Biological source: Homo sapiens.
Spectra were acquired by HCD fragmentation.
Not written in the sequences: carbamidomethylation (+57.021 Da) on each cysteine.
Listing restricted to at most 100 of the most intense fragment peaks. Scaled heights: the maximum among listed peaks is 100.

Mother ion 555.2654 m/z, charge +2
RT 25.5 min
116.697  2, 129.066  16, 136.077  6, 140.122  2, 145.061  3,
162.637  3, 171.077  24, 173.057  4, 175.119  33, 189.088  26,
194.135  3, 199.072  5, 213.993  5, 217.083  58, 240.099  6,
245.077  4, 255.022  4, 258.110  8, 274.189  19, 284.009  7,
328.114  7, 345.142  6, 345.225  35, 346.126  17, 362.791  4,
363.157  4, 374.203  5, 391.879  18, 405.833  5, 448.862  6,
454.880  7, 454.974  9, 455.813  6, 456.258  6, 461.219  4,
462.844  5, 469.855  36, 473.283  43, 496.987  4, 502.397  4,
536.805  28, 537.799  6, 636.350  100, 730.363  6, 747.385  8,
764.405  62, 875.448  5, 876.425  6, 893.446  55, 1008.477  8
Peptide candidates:
  TDEQYQAVR, very strong, 99%
Elemental formula: C46H72N14O18; Calculated mass: 1108.5149 Da; Error: +1.2 ppm; Backbone bonds with an ion: 8 of 8; From protein: Apoptosis-associated speck-like protein containing a CARD (PYCARD, Q9ULZ3); Location: 142-150; Protein's organism: Homo sapiens
Ion assignments:
136.08,immonium Y
175.12,y1
189.09,a2
199.07,b2-18
217.08,b2
240.10,internal-EQ-18
245.08,internal-DE
258.11,internal-EQ
274.19,y2
328.11,b3-18
345.23,y3
346.13,b3
456.26,y4-17
473.28,y4
636.35,y5
747.39,y6-17
764.41,y6
875.45,y7-18
876.43,y7-17
893.45,y7
1008.48,y8